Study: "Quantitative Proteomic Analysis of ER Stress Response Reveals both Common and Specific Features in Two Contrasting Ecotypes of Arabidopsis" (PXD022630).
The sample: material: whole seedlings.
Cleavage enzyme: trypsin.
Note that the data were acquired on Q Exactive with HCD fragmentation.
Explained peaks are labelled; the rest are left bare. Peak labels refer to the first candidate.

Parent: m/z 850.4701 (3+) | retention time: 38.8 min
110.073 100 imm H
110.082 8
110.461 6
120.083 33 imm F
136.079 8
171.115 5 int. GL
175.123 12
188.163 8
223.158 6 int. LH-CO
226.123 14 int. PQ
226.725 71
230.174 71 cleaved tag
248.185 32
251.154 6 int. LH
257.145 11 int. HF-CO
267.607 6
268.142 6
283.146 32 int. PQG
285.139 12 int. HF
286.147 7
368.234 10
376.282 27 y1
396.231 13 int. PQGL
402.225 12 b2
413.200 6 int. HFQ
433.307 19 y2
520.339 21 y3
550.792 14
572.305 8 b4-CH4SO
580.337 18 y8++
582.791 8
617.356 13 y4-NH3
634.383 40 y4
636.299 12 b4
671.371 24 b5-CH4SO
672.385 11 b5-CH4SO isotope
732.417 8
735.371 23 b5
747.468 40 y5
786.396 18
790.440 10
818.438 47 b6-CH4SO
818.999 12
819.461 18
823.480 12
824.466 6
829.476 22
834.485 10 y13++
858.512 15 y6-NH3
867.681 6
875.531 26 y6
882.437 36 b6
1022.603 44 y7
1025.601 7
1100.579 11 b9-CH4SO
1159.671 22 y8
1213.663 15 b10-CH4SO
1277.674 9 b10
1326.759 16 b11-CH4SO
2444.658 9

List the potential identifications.
  (+229.16)-GDSM(+15.99)VFPQGLLHFQLNSGK(+229.16) 99%

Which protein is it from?
Germin-like protein subfamily 3 member 3 (GER3, P94072), residues 138 to 156 (other genes whose proteins hold it: 1).

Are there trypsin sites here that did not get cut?
Missed sites: 0.

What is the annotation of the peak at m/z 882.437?
mz=882.437; ion=b6; description=the first 6 residues (GDSMVF), charge 1+